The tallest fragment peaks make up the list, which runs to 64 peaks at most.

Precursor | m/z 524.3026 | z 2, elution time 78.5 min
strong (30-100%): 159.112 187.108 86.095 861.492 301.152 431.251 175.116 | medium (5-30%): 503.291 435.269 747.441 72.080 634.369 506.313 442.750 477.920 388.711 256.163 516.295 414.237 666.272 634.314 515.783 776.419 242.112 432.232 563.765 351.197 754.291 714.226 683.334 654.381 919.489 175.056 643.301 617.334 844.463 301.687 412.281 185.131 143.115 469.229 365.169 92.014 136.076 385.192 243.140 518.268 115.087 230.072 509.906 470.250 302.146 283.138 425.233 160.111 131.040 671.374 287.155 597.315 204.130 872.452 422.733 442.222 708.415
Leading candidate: SVNLQALFR - 0.99
Modifications: none | Chemical formula: C47H78N14O13 | Calculated mass: 1046.5873 Da | Bonds covered: 6 of 8 | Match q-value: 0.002 | Termini: one end was not made by the enzyme
Fragment matches: 72.08 is immonium V, 86.10 is immonium L/I, 159.11 is a2, 175.12 is y1, 187.11 is b2, 283.14 is b3-H2O, 301.15 is b3, 414.24 is b4, 422.73 is y7-NH3++, 431.25 is y7++, 435.27 is y3, 506.31 is y4, 515.78 is precursor-NH3++, 617.33 is y5-NH3, 634.37 is y5, 708.42 is b7-H2O, 747.44 is y6, 844.46 is y7-NH3, 861.49 is y7

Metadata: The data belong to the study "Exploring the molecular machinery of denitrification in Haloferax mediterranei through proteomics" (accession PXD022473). The biological source of the sample is Haloferax mediterranei ATCC 33500. Proteins were proteolysed with trypsin. Fragmentation by CID.